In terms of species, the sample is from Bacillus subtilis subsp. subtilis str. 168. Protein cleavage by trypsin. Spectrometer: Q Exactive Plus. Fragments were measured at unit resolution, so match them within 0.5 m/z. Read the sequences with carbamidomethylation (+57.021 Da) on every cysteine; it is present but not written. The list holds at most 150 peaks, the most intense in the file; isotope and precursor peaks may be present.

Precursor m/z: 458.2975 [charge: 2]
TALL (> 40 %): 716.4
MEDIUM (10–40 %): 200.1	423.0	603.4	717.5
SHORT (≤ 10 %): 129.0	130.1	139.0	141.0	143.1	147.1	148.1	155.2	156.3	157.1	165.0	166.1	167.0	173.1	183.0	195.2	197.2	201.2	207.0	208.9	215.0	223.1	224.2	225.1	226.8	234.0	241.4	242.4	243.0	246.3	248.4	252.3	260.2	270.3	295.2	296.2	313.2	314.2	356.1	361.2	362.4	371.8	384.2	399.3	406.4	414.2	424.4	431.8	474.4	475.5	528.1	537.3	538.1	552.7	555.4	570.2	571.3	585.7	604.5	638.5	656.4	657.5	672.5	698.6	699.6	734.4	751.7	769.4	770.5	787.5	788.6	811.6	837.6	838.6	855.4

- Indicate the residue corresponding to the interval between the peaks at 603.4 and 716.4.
  Spacing 113.0 -> leucine or isoleucine (L/I), residue mass 113.1.

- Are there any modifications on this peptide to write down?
  Nope.

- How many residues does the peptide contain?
  8 residues in total.

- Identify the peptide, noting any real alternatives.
  AKLEITLK (99%)

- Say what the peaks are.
  129.0 = y1-H2O | 147.1 = y1 | 200.1 = b2 | 295.2 = b3-H2O | 313.2 = b3 | 361.2 = y3 | 362.4 = y3 iso1 | 423.0 = y7(2+) | 424.4 = b4-H2O | 474.4 = y4 | 475.5 = y4 iso1 | 555.4 = b5 | 603.4 = y5 | 604.5 = y5 iso1 | 656.4 = b6 | 657.5 = b6 iso1 | 716.4 = y6 | 717.5 = y6 iso1 | 769.4 = b7 | 770.5 = b7 iso1

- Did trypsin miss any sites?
  1 left uncut: after K2.

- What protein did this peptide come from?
  Large ribosomal subunit protein uL30 (rpmD, P19947), residues 2 to 9.

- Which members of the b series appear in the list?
  b2, b3, b5, b6 and b7.